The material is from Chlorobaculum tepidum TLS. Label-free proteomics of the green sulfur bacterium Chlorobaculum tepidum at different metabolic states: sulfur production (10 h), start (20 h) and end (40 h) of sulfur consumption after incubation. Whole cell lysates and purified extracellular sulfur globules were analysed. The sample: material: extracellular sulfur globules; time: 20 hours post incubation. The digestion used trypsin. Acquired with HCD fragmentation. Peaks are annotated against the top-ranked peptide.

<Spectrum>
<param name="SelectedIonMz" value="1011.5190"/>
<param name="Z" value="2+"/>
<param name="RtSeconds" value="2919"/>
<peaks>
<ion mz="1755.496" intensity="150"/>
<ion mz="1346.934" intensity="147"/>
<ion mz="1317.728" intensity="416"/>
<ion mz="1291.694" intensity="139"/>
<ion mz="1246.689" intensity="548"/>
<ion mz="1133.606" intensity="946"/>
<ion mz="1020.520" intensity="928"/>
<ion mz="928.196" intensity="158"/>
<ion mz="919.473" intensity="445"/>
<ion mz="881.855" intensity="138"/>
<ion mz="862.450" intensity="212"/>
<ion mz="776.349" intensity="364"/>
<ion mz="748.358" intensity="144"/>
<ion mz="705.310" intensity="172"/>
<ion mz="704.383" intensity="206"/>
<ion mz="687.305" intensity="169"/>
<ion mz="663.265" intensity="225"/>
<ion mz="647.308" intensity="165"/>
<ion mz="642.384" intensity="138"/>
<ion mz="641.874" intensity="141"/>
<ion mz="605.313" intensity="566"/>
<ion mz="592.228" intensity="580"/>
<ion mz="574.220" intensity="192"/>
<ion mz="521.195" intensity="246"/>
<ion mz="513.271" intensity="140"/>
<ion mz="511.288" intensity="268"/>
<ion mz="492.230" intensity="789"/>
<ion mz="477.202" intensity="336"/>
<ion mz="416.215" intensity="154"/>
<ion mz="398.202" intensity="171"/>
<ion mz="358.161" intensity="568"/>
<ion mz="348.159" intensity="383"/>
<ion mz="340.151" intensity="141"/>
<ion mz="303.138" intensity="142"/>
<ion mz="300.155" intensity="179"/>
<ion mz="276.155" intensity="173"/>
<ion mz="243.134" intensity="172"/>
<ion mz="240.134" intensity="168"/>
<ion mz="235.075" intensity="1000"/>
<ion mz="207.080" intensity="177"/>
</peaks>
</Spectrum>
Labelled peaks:
y_2 276.155
y_4 492.230
y_5 605.313
y_6 704.383
y_8 862.450
y_9 919.473
y_10 1020.520
y_11 1133.606
y_12 1246.689
y_13 1317.728
b_2 235.075
b_3 348.159
b_4 477.202
b_5 592.228
b_6 705.310
b_7 776.349
b_5-18 574.220
b_6-18 687.305
a_2 207.080
a_7 748.358
internal LE 243.134
internal DIA 300.155
internal LED-18 340.151
internal LED 358.161
Likeliest peptide: AM[Dioxidation]LEDIAILTGGTVISEEK
Confidence in the match: good
Modifications: dioxidation on M2 | Elemental formula: C86H148N20O33S | Error: -0.2 ppm | Share of listed intensity explained: 78% | Backbone bonds with an ion: 14 of 18 | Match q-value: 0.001 | Protein: Chaperonin GroEL (groEL, Q8KF02) | Residues: 287-305 | Species: Chlorobaculum tepidum | Observed mass: 2021.023 Da | Stretches of unproven order: A1-M2, G12-T13, S16-E17, E18-K19